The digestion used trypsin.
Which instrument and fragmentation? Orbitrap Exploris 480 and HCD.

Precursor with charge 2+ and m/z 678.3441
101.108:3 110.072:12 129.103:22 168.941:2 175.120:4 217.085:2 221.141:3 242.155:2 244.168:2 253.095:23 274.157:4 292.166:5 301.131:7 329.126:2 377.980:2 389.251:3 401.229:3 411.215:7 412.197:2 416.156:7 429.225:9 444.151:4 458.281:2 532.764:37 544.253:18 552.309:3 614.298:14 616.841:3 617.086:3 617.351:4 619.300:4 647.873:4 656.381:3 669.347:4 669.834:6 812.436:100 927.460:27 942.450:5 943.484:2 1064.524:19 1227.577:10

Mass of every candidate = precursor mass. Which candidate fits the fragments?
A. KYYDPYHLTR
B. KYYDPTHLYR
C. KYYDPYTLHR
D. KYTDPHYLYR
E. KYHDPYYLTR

E; KYHDPYYLTR.

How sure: confident
Labelled peaks:
812.436 y6
532.764 y8^2
927.460 y7
253.095 int. HD
1064.524 y8
544.253 b4
614.298 y9^2
110.072 imm. H
1227.577 y9
429.225 b3
301.131 int. YH
416.156 int. YHD
411.215 b3-H2O
669.834 prec-NH3^2
292.166 b2
669.347 prec-H2O^2
274.157 b2-H2O
175.120 y1
552.309 y4
101.108 a1
389.251 y3
401.229 a3
412.197 b3-NH3